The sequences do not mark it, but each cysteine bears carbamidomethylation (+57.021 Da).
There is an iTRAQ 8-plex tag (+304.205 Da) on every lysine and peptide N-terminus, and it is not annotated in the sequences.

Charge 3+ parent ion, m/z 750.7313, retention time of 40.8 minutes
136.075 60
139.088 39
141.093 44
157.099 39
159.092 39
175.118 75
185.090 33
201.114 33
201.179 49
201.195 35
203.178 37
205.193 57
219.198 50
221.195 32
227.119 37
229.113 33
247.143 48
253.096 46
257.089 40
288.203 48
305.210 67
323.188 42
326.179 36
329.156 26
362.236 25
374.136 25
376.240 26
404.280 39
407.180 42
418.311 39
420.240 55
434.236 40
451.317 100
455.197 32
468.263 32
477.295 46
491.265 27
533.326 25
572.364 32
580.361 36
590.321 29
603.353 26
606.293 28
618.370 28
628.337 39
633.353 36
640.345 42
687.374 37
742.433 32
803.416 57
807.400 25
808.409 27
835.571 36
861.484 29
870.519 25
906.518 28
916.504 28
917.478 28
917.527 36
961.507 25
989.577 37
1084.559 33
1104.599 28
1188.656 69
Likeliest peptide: TAYYLTSQTMVDNVALR
Chance of being right: 0.99
Chemical formula: C92[13C]7H160N25[15N]O31S; Calculated monoisotopic mass: 2249.1669 Da; Error: +2.3 ppm; Explained intensity: 19%; Bond coverage: 8 of 16; From protein: Enoyl-CoA hydratase domain-containing protein 3, mitochondrial (ECHDC3, A0ABI7XWY7); Location: 256-272; Organism: Felis catus; Measured neutral mass: 2249.172 Da; Order taken from the database: T1-A2, T6-S7, Q8-T9, M10-V11, D12-A15
Matched peaks: 175.12 [y1], 288.20 [y2], 687.37 [y6], 917.48 [y8], 477.30 [b2], 803.42 [b4], 916.50 [b5], 1104.60 [b7], 136.08 [immonium Y], 305.21 [intact tag]

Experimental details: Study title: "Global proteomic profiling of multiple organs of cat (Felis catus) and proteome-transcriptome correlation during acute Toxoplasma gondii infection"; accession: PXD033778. Taxon: Felis catus. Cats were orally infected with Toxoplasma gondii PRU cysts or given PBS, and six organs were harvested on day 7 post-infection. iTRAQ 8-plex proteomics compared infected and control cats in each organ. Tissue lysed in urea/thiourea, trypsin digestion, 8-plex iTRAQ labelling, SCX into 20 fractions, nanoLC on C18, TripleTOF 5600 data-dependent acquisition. Sample details: time: 7 days post-infection. Proteins were subjected to digestion with trypsin. Acquisition instrument: TripleTOF 5600.